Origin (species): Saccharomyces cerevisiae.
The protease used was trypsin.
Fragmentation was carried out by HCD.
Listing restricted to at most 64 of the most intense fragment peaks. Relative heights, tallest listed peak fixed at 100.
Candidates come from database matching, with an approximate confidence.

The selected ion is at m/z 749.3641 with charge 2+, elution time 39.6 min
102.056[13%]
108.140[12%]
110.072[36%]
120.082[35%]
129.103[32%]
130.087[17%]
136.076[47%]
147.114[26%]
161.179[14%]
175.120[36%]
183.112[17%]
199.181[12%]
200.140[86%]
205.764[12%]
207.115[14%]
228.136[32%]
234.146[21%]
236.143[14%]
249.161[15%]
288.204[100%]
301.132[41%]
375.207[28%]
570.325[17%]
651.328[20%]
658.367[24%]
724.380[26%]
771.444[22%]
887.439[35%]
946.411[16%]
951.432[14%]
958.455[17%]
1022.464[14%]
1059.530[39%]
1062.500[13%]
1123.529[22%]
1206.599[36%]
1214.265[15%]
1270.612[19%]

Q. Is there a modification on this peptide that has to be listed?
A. Yes, it is modified: oxidation on M9.

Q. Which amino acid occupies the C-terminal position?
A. R, arginine.

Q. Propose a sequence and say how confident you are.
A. NLFTAYHTM(ox)DIR
How sure: 99%
Also possible: none close

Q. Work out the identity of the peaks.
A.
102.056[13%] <?>
108.140[12%] <?>
110.072[36%] <immonium H>
120.082[35%] <immonium F>
129.103[32%] <?>
130.087[17%] <?>
136.076[47%] <immonium Y>
147.114[26%] <?>
161.179[14%] <?>
175.120[36%] <y1>
183.112[17%] <?>
199.181[12%] <?>
200.140[86%] <a2>
205.764[12%] <?>
207.115[14%] <?>
228.136[32%] <b2>
234.146[21%] <?>
236.143[14%] <?>
249.161[15%] <?>
288.204[100%] <y2>
301.132[41%] <internal YH>
375.207[28%] <b3>
570.325[17%] <?>
651.328[20%] <y5>
658.367[24%] <?>
724.380[26%] <y6-CH4SO>
771.444[22%] <?>
887.439[35%] <y7-CH4SO>
946.411[16%] <?>
951.432[14%] <y7>
958.455[17%] <?>
1022.464[14%] <y8>
1059.530[39%] <y9-CH4SO>
1062.500[13%] <?>
1123.529[22%] <y9>
1206.599[36%] <y10-CH4SO>
1214.265[15%] <?>
1270.612[19%] <y10>

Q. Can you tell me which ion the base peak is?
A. m/z 288.204 is y2: the last 2 residues (IR), charge 1+.

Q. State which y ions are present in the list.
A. y1, y2, y5, y7, y8, y9 and y10.